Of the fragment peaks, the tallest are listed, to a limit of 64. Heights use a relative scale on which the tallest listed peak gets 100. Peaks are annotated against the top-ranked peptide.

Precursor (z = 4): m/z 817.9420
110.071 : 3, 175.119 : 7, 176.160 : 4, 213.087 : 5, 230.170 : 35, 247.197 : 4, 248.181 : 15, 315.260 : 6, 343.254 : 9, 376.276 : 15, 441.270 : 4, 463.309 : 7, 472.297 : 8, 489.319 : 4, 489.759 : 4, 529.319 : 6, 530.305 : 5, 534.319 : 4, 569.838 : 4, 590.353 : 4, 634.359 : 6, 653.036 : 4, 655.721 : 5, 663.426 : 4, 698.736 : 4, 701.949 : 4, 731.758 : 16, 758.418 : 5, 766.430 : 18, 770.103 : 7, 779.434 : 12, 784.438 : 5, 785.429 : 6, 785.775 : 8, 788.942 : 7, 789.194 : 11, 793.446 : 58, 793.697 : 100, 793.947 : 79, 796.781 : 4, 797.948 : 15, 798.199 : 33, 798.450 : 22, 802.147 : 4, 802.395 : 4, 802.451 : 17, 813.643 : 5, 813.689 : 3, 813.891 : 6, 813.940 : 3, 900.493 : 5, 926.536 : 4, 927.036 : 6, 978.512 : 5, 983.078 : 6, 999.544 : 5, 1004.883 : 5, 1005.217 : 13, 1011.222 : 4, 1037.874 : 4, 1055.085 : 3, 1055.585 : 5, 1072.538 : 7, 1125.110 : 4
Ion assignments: 376.276: y1 +K(+229.16) | 590.353: y6(2+) | 926.536: y10(2+) | 983.078: y11(2+) +L | 655.721: y11(3+) | 698.736: y12(3+) +E | 731.758: y13(3+) +V | 770.103: y14(3+) +D | 802.451: y15(3+) +P | 343.254: b1 +(+229.16)-L | 472.297: b2 +E | 529.319: b3 +G | 766.430: b6-H3PO4 | 978.512: b8-H3PO4 | 315.260: a1 | 793.446: p-H3PO4(4+) | 813.689: p-NH3(4+) | 230.170: intact tag | 793.697: p-H3PO4(4+)+i | 793.947: p-H3PO4(4+)+2i | 813.940: p-NH3(4+)+i | 927.036: y10(2+)+i
Putative peptide: (+229.16)-LEGPAS(+79.97)PDVELGK(+229.16)EETEESK(+229.16)K(+229.16) [very high, 98%]
Modified residues: a TMT 6/10/11-plex tag on the N-terminus, phosphorylation on S6, a TMT 6/10/11-plex tag on K13, a TMT 6/10/11-plex tag on K20 and a TMT 6/10/11-plex tag on K21
Molecular formula: C128[13C]16H239N28[15N]4O50P
Precursor error: +2.8 ppm
Matched intensity: 59%
Protein match: Histone-lysine N-methyltransferase 2D (Kmt2d, Q6PDK2)
Species: Mus musculus
Residues whose order the peaks leave open: P4-S6, G12-E15, T16-K20

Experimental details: The specimen is from Mus musculus. Conditions of this sample: strain: C57BL/6J; material: quadriceps muscle; extract: TiO2 phosphopeptide enrichment (acetyl-lysine flow-through); sex: male; mixed groups: young, aged, aged + Corylin, pooled reference. Cleaved with trypsin. Measurements were performed with Orbitrap Fusion Lumos as the instrument.